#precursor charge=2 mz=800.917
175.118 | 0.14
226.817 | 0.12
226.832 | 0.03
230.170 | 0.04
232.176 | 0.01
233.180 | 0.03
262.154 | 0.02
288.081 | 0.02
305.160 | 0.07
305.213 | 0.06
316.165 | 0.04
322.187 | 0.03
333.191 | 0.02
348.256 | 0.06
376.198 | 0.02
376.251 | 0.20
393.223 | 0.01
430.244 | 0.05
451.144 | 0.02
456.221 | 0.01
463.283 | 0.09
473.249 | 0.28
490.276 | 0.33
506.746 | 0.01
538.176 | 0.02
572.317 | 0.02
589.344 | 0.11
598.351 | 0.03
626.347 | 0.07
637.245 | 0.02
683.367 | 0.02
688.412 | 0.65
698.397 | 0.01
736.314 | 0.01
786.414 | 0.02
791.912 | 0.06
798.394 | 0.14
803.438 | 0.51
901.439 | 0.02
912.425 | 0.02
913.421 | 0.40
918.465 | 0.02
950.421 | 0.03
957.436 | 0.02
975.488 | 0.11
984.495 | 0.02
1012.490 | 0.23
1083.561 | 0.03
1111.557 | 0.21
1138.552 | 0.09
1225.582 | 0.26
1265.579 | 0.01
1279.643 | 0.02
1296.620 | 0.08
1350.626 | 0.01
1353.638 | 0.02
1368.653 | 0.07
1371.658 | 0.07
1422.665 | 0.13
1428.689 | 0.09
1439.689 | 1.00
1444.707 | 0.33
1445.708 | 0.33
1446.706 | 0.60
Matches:
* [TMTpro]-ASYGDDVVPAFR (99%)
Modifications: a TMTpro tag on the N-terminus
Chemical formula: C66[13C]7H110N16[15N]2O22
Calculated mass: 1599.8218 Da
Bonds covered: 11 of 11
From protein: Molybdopterin oxidoreductase, iron-sulfur binding subunit (hmoA, Q6MML9)
Protein's organism: Bdellovibrio bacteriovorus
Measured neutral mass: 1599.819 Da
Stretches of unproven order: none
Annotated peaks:
175.118,y1
288.081,int GDD
305.160,y2-NH3
305.213,tag ion
316.165,int PAF
322.187,y2
348.256,a1
376.198,y3-NH3
376.251,b1
393.223,y3
451.144,int YGDD
463.283,b2
473.249,y4-NH3
490.276,y4
572.317,y5-NH3
589.344,y5
598.351,a3
626.347,b3
683.367,b4
688.412,y6
786.414,y7-NH3
791.912,precursor-H2O(2+)
798.394,b5
803.438,y7
901.439,y8-NH3
913.421,b6
918.465,y8
975.488,y9
984.495,a7
1012.490,b7
1083.561,a8
1111.557,b8
1138.552,y10
1225.582,y11
1279.643,b10

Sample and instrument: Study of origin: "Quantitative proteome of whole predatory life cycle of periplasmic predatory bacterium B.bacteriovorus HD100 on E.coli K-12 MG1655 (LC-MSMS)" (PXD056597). Source organism: Bdellovibrio bacteriovorus HD100. Conditions of this sample: strain: HD100 and K-12 MG1655; material: cell pellet; genotype: wild type; medium: Ca/HEPES buffer. Enzymatic digestion was performed using trypsin. For these measurements the instrument was Orbitrap Fusion Lumos.